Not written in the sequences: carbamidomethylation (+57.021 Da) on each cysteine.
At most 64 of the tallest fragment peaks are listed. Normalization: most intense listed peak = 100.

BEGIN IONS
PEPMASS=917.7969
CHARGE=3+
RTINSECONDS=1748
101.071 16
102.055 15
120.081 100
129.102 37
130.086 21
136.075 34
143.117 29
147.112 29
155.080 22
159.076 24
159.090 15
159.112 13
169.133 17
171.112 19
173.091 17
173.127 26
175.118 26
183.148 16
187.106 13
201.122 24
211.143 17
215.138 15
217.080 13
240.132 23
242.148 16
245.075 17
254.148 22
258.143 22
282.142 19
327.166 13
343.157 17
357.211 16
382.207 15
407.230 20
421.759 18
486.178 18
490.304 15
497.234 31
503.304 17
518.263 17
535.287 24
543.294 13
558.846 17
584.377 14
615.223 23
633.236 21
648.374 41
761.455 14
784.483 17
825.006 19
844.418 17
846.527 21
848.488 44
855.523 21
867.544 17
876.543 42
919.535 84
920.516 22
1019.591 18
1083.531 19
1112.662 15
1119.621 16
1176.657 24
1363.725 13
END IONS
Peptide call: EASTDEPGINDLFSVGTVASILQM(ox)LK
Assignment confidence: 0.90
Other candidates: nothing close
Mods: oxidation on M24
Molecular formula: C119H195N29O43S
Calculated monoisotopic mass: 2750.3684 Da
Precursor mass error: +0.2 ppm
Matched intensity: 51%
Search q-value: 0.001
Residues the ladder does not order: E1-E6, P7-V15, G16-V18, M24-L25
Assignments: Q immonium at 101.071; a(1) at 102.055; F immonium at 120.081; y(1)-18 at 129.102; y(1)-17 at 130.086; y(1) at 147.112; a(2) at 173.091; int. VGT-18 at 240.132; int. VGT at 258.143; int. IND at 343.157; int. VGTV at 357.211; int. PGIN at 382.207; y(3) at 407.230; b(5)-18 at 486.178; int. PGIND at 497.234; y(4)-17 at 518.263; y(4) at 535.287; y(5)-64 at 584.377; b(6)-18 at 615.223; b(6) at 633.236; y(5) at 648.374; y(6) at 761.455; y(7) at 848.488; y(8)-64 at 855.523; y(8) at 919.535; y(11)-64 at 1112.662; y(11) at 1176.657

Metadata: Digestion enzyme: trypsin. Acquired on Q Exactive HF with HCD.